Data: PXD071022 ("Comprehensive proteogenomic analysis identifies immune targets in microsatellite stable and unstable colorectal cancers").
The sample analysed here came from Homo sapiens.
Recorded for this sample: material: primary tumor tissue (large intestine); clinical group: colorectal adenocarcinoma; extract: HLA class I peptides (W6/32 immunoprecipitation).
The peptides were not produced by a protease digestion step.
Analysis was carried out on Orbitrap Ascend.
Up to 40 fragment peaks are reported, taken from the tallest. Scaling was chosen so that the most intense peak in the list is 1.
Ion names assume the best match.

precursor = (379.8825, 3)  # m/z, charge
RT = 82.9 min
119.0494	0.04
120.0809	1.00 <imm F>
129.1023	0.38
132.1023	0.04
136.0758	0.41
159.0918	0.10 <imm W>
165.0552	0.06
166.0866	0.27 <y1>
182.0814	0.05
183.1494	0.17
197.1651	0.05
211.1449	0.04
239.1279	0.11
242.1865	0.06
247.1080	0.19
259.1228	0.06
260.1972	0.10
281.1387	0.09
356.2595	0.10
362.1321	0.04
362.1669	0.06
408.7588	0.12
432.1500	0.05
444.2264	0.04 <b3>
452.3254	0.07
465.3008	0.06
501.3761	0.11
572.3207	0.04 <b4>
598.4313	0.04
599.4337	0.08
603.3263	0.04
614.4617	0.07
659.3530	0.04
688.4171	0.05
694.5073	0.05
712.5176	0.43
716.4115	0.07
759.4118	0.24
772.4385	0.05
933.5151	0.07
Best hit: KEWKIISSF [very likely, 90%]
Chemical formula: C55H84N12O14; Share of listed intensity explained: 28%; Bond coverage: 3 of 8; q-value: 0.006; Species: Homo sapiens; Precursor neutral mass: 1136.626 Da; Order taken from the database: K1-W3, I5-S8